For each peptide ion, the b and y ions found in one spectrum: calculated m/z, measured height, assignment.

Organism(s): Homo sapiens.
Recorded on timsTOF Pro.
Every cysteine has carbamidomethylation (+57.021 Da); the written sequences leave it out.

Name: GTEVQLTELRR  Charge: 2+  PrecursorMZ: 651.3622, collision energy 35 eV
288.1190 [67%] [b3]
444.3041 [48%] [y3]
515.2460 [100%] [b5]
674.3944 [43%] [y5]
787.4785 [54%] [y6]
858.4203 [17%] [b8]
915.5370 [44%] [y7]
1014.6055 [75%] [y8]
1127.6055 [53%] [b10]

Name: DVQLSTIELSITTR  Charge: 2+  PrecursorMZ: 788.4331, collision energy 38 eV
343.1612 [51%] [b3]
456.2453 [60%] [b4]
490.2984 [77%] [y4]
577.3304 [100%] [y5]
690.4145 [57%] [y6]
757.4091 [70%] [b7]
819.4570 [54%] [y7]
932.5411 [76%] [y8]
1033.5887 [77%] [y9]
1120.6208 [44%] [y10]
1233.7048 [71%] [y11]

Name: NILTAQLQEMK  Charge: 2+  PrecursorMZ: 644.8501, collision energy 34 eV
228.1343 [100%] [b2]
341.2183 [88%] [b3]
442.2660 [76%] [b4]
535.2545 [85%] [y4]
648.3385 [77%] [y5]
776.3971 [40%] [y6]
847.4342 [40%] [y7]
948.4819 [48%] [y8]
1061.5659 [43%] [y9]

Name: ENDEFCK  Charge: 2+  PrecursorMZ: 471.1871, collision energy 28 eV
244.0928 [64%] [b2]
307.1435 [83%] [y2]
454.2119 [35%] [y3]
583.2545 [91%] [y4]
698.2814 [100%] [y5]
812.3243 [58%] [y6]

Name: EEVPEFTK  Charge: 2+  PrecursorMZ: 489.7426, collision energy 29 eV
248.1605 [23%] [y2]
259.0925 [26%] [b2]
395.2289 [24%] [y3]
524.2715 [20%] [y4]
621.3243 [100%] [y5]
720.3926 [23%] [y6]
849.4352 [17%] [y7]

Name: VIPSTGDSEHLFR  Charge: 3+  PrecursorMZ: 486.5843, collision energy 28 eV
322.1874 [100%] [y2]
435.2714 [98%] [y3]
452.2196 [40%] [y7++]
480.7303 [74%] [y8++]
531.2542 [94%] [y9++]
572.3303 [89%] [y4]
574.7702 [83%] [y10++]
623.2966 [55%] [y11++]
701.3729 [69%] [y5]
757.3727 [51%] [b8]
788.4050 [21%] [y6]
903.4319 [60%] [y7]
960.4534 [72%] [y8]
1061.5011 [38%] [y9]
1148.5331 [26%] [y10]

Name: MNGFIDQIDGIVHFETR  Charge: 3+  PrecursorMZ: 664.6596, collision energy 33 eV
450.1806 [14%] [b4]
537.2723 [56%] [y9++]
552.2776 [49%] [y4]
657.8437 [38%] [y11++]
689.3365 [35%] [y5]
715.3572 [57%] [y12++]
771.8992 [100%] [y13++]
788.4050 [41%] [y6]
873.9441 [28%] [y15++]
901.4890 [36%] [y7]
958.5105 [46%] [y8]
1073.5375 [30%] [y9]

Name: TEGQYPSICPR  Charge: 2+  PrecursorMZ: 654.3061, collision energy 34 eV
416.1776 [13%] [b4]
545.2864 [54%] [y4]
579.2409 [53%] [b5]
632.3185 [63%] [y5]
729.3712 [100%] [y6]
892.4346 [14%] [y7]
1020.4931 [16%] [y8]
1077.5146 [33%] [y9]